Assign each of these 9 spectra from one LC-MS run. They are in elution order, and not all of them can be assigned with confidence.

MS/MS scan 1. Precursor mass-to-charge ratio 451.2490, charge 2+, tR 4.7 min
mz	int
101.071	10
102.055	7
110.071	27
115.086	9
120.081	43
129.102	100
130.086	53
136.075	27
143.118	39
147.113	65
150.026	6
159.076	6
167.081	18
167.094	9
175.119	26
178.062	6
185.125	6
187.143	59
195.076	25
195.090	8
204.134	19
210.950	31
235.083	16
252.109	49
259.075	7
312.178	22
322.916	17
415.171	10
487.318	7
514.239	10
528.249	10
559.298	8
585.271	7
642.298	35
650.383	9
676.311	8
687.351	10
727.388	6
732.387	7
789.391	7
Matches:
* GH[Carbamidomethyl]YVAGLK [tentative]
* [Carbamidomethyl]-GHYVAGLK [speculative]
Fragment matches under the best match:
m/z 110.071: imm H
m/z 129.102: y1-H2O
m/z 130.086: y1-NH3
m/z 136.075: imm Y
m/z 147.113: y1
m/z 252.109: b2
m/z 415.171: b3
m/z 487.318: y5
m/z 514.239: b4
m/z 585.271: b5
m/z 642.298: b6
m/z 650.383: y6

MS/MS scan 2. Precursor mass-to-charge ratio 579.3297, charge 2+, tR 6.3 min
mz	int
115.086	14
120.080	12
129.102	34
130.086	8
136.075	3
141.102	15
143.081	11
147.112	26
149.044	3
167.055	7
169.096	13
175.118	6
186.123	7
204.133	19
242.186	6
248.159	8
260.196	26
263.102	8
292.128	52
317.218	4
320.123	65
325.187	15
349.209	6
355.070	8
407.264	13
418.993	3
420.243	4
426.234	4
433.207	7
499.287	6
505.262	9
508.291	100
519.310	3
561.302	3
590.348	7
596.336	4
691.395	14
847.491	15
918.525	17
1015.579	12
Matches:
* AAPAK[Formyl]TAVATTK [good]
Fragment matches:
m/z 115.086: a2
m/z 129.102: y1-H2O
m/z 130.086: y1-NH3
m/z 141.102: AP-CO internal
m/z 143.081: b2
m/z 147.112: y1
m/z 169.096: AP internal
m/z 248.159: y2
m/z 325.187: PAK[Formyl] internal
m/z 349.209: y3
m/z 420.243: y4
m/z 426.234: PAK[Formyl]T internal
m/z 499.287: y10-H2O²⁺
m/z 508.291: y10²⁺
m/z 519.310: y5
m/z 590.348: y6
m/z 596.336: PAK[Formyl]TAV internal
m/z 691.395: y7
m/z 847.491: y8
m/z 918.525: y9
m/z 1015.579: y10

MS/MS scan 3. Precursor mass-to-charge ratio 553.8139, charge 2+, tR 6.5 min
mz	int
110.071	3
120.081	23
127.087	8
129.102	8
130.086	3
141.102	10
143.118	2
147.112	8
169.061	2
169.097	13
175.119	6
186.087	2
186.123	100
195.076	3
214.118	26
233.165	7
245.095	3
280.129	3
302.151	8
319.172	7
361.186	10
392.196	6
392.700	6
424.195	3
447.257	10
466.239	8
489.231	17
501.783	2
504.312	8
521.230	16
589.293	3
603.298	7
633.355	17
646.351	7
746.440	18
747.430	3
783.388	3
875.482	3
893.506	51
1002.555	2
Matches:
* NVFIEK[Carbamidomethyl]ATK [fair]
Fragment matches:
m/z 120.081: imm F
m/z 129.102: y1-H2O
m/z 130.086: y1-NH3
m/z 147.112: y1
m/z 186.123: a2
m/z 214.118: b2
m/z 361.186: b3
m/z 447.257: y7²⁺
m/z 504.312: y4
m/z 633.355: y5
m/z 746.440: y6
m/z 893.506: y7

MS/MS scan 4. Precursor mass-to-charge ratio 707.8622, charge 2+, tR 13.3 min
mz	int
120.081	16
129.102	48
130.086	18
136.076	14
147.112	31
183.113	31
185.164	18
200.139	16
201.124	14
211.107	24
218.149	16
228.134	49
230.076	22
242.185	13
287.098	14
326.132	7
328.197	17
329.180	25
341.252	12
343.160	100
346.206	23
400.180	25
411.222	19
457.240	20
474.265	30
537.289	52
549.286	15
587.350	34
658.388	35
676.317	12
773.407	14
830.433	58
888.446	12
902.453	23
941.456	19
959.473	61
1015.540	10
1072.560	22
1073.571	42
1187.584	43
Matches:
* LNDLED[Carbamidomethyl]ALQQAK [tentative]
* LNDLE[Carbamidomethyl]DALQQAK [speculative]
Fragment matches under the best match:
m/z 129.102: y1-H2O
m/z 130.086: y1-NH3
m/z 147.112: y1
m/z 200.139: a2
m/z 201.124: y2-NH3
m/z 211.107: b2-NH3
m/z 218.149: y2
m/z 228.134: b2
m/z 230.076: ND internal
m/z 326.132: b3-NH3
m/z 328.197: y3-H2O
m/z 329.180: y3-NH3
m/z 343.160: b3
m/z 346.206: y3
m/z 457.240: y4-NH3
m/z 474.265: y4
m/z 587.350: y5
m/z 658.388: y6
m/z 830.433: y7
m/z 941.456: b8
m/z 959.473: y8
m/z 1072.560: y9
m/z 1187.584: y10

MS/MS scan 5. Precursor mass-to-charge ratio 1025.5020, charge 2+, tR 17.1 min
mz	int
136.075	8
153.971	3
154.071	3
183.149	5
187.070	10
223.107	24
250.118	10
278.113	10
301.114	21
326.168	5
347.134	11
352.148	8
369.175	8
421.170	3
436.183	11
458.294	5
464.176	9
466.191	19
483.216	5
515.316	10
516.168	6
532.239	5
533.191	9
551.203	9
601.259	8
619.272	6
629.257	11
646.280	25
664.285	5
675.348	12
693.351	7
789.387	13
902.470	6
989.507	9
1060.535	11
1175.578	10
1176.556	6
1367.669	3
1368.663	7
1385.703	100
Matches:
* GENYSIPIDASLNC[Carbamidomethyl]GPLTK picked at isotope +1 [firm]
Fragment matches:
m/z 136.075: imm Y
m/z 187.070: b2
m/z 250.118: NY-CO internal
m/z 278.113: NY internal
m/z 301.114: b3
m/z 326.168: PID internal
m/z 436.183: a4
m/z 458.294: y4
m/z 464.176: b4
m/z 515.316: y5
m/z 533.191: b5-H2O
m/z 551.203: b5
m/z 646.280: b6-H2O
m/z 664.285: b6
m/z 675.348: y6
m/z 693.351: y13²⁺
m/z 789.387: y7
m/z 902.470: y8
m/z 989.507: y9
m/z 1060.535: y10
m/z 1175.578: y11
m/z 1367.669: y13-H2O
m/z 1368.663: y13-NH3
m/z 1385.703: y13

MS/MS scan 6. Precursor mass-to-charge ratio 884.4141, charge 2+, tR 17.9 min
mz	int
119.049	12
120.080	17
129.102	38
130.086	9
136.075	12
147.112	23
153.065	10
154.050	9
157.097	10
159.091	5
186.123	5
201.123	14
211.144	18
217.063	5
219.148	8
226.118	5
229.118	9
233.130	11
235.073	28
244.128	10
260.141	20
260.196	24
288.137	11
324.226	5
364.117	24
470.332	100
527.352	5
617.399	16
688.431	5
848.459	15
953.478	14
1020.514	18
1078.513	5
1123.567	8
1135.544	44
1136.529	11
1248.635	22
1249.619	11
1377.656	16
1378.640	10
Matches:
* GVSM[Oxidation]ELDD[Carbamidomethyl]C[Carbamidomethyl]AFPLLK [fair]
Fragment matches:
m/z 120.080: imm F
m/z 129.102: a2
m/z 130.086: y1-NH3
m/z 147.112: y1
m/z 157.097: b2
m/z 201.123: LD-CO internal
m/z 211.144: PL internal
m/z 217.063: SM[Oxidation]-H2O internal
m/z 226.118: b3-H2O
m/z 229.118: LD internal
m/z 235.073: SM[Oxidation] internal
m/z 244.128: b3
m/z 260.196: y2
m/z 324.226: PLL internal
m/z 364.117: SM[Oxidation]E internal
m/z 470.332: y4
m/z 617.399: y5
m/z 688.431: y6
m/z 848.459: y7
m/z 1020.514: y8
m/z 1135.544: y9
m/z 1248.635: y10
m/z 1377.656: y11

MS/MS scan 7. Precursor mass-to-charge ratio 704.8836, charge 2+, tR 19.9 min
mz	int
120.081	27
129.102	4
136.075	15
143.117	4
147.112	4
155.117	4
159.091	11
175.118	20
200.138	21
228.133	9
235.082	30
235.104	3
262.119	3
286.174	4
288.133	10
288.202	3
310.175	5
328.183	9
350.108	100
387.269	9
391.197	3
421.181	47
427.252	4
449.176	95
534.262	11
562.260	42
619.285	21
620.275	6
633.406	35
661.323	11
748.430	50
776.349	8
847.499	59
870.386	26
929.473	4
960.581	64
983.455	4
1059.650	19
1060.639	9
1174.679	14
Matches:
* HD[Dehydrated]DVLVDFVVIR [good]
Fragment matches:
m/z 120.081: imm F
m/z 175.118: y1
m/z 235.082: b2
m/z 288.202: y2
m/z 328.183: DVL internal
m/z 350.108: b3
m/z 387.269: y3
m/z 421.181: a4
m/z 427.252: DVLV internal
m/z 449.176: b4
m/z 534.262: a5
m/z 562.260: b5
m/z 633.406: y5
m/z 661.323: b6
m/z 748.430: y6
m/z 776.349: b7
m/z 847.499: y7
m/z 960.581: y8
m/z 1059.650: y9
m/z 1174.679: y10

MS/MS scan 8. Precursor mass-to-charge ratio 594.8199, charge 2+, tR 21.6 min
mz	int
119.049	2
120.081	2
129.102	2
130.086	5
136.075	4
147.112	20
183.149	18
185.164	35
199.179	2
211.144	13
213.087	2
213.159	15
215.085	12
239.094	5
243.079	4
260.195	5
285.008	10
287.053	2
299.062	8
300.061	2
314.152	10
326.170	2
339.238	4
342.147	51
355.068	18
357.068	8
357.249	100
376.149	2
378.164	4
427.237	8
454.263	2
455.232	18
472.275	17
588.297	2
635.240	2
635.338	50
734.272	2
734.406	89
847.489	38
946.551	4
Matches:
* C[Pyro-carbamidomethyl]VVIVYDPIK [fair]
Fragment matches:
m/z 129.102: y1-H2O
m/z 130.086: y1-NH3
m/z 136.075: imm Y
m/z 147.112: y1
m/z 183.149: PI-CO internal
m/z 185.164: VI-CO internal
m/z 211.144: PI internal
m/z 213.087: DP internal
m/z 213.159: VI internal
m/z 215.085: a2
m/z 243.079: b2
m/z 260.195: y2
m/z 314.152: a3
m/z 326.170: DPI internal
m/z 339.238: y3-H2O
m/z 342.147: b3
m/z 357.249: y3
m/z 376.149: YDP internal
m/z 378.164: VYD internal
m/z 427.237: a4
m/z 454.263: y4-H2O
m/z 455.232: b4
m/z 472.275: y4
m/z 635.338: y5
m/z 734.406: y6
m/z 847.489: y7
m/z 946.551: y8

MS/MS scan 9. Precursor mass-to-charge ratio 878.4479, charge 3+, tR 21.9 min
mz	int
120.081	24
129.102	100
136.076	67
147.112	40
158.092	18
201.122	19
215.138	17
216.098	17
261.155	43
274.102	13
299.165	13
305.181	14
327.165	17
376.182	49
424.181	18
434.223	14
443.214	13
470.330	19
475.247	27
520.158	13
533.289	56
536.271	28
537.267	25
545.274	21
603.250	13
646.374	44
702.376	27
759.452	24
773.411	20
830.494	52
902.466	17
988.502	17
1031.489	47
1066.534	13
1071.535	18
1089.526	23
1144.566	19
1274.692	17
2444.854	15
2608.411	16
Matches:
* KPELDELYTIASQLEEAQVVDNK picked at isotope +1 [good]
Fragment matches:
m/z 129.102: y1-H2O
m/z 136.076: imm Y
m/z 147.112: y1
m/z 215.138: TI internal
m/z 216.098: SQ internal
m/z 261.155: y2
m/z 376.182: y3
m/z 443.214: y8-NH3²⁺
m/z 475.247: y4
m/z 536.271: b9-H2O²⁺
m/z 545.274: b9²⁺
m/z 702.376: y6
m/z 773.411: y7
m/z 902.466: y8
m/z 988.502: b8
m/z 1031.489: y9
m/z 1071.535: b9-H2O
m/z 1089.526: b9
m/z 1144.566: y10

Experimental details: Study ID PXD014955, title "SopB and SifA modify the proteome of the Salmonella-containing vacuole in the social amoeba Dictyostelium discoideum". The study covers Dictyostelium discoideum and Salmonella enterica subsp. enterica serovar Typhimurium str. 14028S. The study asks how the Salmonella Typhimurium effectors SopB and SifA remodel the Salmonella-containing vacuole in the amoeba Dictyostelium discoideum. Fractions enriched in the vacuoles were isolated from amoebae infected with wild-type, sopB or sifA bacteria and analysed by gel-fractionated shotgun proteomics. Sample details: fraction: gel slice 7. Cleaved with trypsin. Fragment spectra were generated by HCD and measured on Q Exactive.